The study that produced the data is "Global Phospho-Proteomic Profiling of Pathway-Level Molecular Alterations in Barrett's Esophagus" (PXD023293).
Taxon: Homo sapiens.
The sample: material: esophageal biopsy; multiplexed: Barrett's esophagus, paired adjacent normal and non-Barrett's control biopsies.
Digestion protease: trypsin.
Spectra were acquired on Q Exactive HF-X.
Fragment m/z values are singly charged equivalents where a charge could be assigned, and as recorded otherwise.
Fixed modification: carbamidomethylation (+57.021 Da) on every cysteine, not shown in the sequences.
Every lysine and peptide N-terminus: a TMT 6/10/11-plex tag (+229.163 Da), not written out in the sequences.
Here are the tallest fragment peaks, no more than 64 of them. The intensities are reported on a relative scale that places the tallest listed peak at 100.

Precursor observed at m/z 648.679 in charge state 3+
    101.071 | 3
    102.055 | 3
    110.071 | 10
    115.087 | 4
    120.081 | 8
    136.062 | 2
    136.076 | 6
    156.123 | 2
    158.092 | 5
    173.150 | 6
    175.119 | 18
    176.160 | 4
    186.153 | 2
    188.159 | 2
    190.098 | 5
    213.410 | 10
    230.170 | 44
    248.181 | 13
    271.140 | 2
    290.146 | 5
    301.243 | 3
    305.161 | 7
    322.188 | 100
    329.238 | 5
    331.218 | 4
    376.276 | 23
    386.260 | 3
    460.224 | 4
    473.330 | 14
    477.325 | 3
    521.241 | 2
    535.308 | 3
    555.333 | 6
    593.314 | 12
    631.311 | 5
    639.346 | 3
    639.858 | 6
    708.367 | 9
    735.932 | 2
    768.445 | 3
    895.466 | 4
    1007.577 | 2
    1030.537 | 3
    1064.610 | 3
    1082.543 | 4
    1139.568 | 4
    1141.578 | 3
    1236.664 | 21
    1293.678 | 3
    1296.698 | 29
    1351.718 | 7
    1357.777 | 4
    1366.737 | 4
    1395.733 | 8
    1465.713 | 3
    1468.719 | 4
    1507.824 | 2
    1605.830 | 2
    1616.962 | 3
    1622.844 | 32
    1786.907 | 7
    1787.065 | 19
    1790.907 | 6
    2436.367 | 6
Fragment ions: 322.188 = y2, 230.170 = tag ion, 1622.844 = b11, 1236.664 = b7, 175.119 = y1, 593.314 = b3, 708.367 = y6, 120.081 = immonium F, 1351.718 = y10, 305.161 = y2-17, 158.092 = y1-17, 331.218 = b1, 1293.678 = b8, 1064.610 = b5, 1605.830 = b11-17, 1507.824 = b10
Proposed peptides:
  TFDKNGDGTIDFR - confident
Modifications: only the fixed ones; Molecular formula: C80[13C]8H136N20[15N]2O27; Backbone bonds with an ion: 8 of 12; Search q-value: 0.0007